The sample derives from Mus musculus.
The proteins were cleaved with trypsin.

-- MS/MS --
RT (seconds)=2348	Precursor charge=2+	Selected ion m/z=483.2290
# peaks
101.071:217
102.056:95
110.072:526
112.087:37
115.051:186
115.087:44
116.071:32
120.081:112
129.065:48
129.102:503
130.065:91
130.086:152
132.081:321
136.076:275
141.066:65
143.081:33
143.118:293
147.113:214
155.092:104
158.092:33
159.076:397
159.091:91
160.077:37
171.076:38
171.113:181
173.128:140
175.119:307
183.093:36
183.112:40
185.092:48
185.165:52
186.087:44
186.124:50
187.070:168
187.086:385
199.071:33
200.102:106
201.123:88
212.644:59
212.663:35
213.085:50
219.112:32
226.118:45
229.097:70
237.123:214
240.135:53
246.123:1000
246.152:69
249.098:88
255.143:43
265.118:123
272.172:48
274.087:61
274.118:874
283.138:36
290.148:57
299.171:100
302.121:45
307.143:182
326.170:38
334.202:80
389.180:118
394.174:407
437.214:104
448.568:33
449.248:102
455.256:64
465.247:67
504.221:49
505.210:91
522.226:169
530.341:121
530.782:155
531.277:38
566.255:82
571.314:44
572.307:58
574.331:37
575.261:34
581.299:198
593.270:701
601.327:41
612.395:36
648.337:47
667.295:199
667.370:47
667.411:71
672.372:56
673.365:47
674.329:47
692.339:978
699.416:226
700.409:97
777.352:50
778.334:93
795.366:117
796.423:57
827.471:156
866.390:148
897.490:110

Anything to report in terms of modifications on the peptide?
Yes, as follows: carbamidomethylation on C7.

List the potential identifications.
SWVAQSC[+57.0215]K
Reliability: 0.99

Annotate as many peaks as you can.
147.113  y1
307.143  y2
394.174  y3
593.270  y5
692.339  y6
274.118  b2
129.102  y1-H2O
130.086  y1-NH3
504.221  y4-H2O
505.210  y4-NH3
575.261  y5-H2O
674.329  y6-H2O
246.123  a2
299.171  internal VAQ
101.071  imm(Q)
159.091  imm(W)

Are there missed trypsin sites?
There are none.

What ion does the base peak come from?
The ion a2 accounts for m/z 246.123: the first 2 residues (SW), charge 1+, minus CO.

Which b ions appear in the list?
b2.

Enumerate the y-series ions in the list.
y1, y2, y3, y5 and y6.